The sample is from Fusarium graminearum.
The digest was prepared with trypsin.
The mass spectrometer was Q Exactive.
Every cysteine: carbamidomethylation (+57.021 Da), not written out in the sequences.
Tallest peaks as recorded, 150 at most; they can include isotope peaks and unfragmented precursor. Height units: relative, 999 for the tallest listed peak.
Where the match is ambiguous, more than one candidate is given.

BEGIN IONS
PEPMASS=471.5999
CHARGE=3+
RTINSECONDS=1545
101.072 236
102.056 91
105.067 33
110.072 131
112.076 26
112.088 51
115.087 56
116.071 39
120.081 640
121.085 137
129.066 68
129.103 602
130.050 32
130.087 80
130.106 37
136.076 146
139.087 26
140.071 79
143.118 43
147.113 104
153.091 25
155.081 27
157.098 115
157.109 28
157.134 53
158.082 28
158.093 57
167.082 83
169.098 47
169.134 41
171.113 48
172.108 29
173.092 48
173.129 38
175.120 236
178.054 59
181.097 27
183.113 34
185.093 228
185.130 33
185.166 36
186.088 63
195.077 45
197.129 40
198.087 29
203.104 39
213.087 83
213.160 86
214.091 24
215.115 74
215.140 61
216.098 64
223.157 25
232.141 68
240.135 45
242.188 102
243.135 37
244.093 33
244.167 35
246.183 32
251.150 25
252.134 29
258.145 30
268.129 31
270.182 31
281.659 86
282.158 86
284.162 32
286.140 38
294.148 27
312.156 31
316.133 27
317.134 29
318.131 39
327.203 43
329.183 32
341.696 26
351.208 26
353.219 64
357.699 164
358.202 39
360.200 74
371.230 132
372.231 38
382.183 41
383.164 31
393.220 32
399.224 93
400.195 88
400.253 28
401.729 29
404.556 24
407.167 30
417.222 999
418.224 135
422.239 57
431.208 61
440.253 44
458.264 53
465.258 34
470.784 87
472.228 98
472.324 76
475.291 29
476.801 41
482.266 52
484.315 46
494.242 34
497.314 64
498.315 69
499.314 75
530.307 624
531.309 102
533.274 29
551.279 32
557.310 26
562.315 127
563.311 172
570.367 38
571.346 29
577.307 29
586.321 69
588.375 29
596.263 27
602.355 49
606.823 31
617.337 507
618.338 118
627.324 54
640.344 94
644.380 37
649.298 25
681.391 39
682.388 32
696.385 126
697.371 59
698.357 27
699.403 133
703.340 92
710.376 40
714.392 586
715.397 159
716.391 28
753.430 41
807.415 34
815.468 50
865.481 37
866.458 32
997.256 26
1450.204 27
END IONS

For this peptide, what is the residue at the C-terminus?
The residue is arginine (R).

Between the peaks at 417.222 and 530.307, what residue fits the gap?
It works out to 113.085, which fits leucine or isoleucine (L/I) (residue mass 113.084).

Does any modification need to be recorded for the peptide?
Modifications to report: none.

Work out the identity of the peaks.
101.072 -> Imm-Q, 102.056 -> Imm-E, 112.088 -> Imm-R-NH3, 143.118 -> int IG-CO, 157.098 -> int PS-CO, 157.109 -> y(1)-H2O, 158.093 -> y(1)-NH3, 167.082 -> int PS-H2O, 171.113 -> int IG, 175.120 -> y(1), 185.093 -> int PS, 186.088 -> int GQ, 198.087 -> int SQ-H2O, 215.115 -> y(2)-NH3, 215.140 -> int EL-CO, 216.098 -> int SQ, 232.141 -> y(2), 240.135 -> int KE-H2O, 242.188 -> b(2), 243.135 -> int EL, 258.145 -> int KE, 329.183 -> int LSQ, 341.696 -> b(6)-NH3²⁺, 353.219 -> b(3)-H2O, 357.699 -> y(7)²⁺, 358.202 -> y(7)²⁺ M+1, 360.200 -> y(3), 371.230 -> b(3), 372.231 -> b(3) M+1, 400.195 -> y(4)-NH3, 417.222 -> y(4), 418.224 -> y(4) M+1, 458.264 -> int KELS, 484.315 -> b(4), 530.307 -> y(5), 531.309 -> y(5) M+1, 571.346 -> b(5), 577.307 -> y(11)-H2O²⁺, 617.337 -> y(6), 618.338 -> y(6) M+1, 681.391 -> b(6)-H2O, 696.385 -> y(7)-H2O, 697.371 -> y(7)-NH3, 699.403 -> b(6), 714.392 -> y(7), 715.397 -> y(7) M+1, 865.481 -> b(8)-H2O, 866.458 -> b(8)-NH3

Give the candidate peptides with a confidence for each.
{"LKELSQPSIGQGR": 0.99}

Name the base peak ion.
The ion at m/z 417.222 is y(4), corresponding to the last 4 residues (GQGR), charge 1+.

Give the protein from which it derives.
AN1-type domain-containing protein (MDCFG202_LOCUS34099, A0A9N8NCB0, Gibberella zeae), residues 76 to 88; the same sequence is also encoded elsewhere (other genes: 1).